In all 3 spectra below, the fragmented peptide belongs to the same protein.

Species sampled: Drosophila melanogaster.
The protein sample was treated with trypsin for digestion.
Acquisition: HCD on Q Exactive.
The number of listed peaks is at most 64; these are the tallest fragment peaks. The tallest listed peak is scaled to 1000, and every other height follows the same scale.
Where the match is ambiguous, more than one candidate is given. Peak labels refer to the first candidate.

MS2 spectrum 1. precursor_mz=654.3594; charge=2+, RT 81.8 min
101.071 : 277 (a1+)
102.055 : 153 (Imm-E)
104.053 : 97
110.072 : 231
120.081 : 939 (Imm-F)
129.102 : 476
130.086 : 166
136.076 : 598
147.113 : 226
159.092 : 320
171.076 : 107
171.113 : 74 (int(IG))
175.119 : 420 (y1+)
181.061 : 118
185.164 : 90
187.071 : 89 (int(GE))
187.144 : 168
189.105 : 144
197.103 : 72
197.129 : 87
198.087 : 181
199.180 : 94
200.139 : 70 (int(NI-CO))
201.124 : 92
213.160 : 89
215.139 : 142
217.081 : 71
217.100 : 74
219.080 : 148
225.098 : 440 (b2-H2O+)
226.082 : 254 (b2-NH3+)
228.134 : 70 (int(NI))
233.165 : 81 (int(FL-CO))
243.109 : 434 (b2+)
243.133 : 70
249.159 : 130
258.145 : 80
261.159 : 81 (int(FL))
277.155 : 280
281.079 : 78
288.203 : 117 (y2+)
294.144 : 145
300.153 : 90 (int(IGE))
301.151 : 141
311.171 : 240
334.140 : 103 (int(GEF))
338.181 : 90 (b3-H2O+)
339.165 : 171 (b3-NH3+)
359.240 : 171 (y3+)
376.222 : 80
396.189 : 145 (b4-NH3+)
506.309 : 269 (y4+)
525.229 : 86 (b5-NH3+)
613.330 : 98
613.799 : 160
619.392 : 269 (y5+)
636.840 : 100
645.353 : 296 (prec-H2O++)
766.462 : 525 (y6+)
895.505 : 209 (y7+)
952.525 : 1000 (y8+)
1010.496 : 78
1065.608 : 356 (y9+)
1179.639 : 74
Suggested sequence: QNIGEFLFALR (confidence 0.99)

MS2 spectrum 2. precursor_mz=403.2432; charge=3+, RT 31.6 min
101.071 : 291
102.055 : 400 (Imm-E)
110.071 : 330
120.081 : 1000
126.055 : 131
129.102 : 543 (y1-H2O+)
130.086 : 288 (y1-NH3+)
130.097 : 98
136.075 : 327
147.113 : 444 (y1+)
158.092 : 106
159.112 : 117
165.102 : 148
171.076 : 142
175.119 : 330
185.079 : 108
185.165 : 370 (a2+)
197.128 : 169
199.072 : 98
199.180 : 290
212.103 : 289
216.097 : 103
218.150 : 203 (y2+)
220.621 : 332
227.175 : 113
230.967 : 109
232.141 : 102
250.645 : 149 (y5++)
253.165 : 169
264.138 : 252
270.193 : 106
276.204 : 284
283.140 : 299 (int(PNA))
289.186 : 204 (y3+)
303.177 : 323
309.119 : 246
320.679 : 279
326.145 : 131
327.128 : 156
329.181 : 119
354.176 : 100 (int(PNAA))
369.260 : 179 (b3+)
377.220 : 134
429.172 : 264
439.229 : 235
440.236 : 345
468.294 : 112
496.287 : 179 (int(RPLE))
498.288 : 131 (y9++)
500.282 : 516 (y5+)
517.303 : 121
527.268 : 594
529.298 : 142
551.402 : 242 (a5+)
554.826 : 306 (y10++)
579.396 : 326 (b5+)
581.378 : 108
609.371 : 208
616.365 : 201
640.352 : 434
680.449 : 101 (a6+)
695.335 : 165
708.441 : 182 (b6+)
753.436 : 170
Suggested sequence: VIRPLEPNAAK (confidence 0.99)

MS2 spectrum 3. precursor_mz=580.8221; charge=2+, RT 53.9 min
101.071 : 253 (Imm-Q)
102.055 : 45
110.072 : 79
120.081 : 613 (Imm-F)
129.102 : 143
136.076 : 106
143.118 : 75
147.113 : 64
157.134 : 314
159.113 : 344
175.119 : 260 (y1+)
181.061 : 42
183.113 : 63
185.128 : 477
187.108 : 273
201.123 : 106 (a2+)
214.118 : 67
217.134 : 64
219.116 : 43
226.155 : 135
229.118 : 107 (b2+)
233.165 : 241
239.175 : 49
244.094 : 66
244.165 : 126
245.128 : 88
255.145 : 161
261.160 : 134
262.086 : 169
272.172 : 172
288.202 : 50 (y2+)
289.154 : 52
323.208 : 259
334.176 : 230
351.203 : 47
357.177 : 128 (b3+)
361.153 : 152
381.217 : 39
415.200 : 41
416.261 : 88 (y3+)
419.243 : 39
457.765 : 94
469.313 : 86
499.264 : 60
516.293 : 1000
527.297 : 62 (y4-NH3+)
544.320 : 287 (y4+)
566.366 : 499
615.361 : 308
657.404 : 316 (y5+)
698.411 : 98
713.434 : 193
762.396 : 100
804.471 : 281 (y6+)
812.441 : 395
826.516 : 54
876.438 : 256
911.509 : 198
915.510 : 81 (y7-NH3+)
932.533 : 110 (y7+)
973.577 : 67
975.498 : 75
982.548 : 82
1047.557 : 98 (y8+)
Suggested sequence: LDQFIQQLR (confidence 0.99)

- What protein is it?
  Cullin-associated NEDD8-dissociated protein 1 (Cand1, Q9VKY2).

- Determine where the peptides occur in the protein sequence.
  VIRPLEPNAAK (545-555), QNIGEFLFALR (1022-1032), LDQFIQQLR (1158-1166).

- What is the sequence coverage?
  31 of 1248 residues, which is 2%.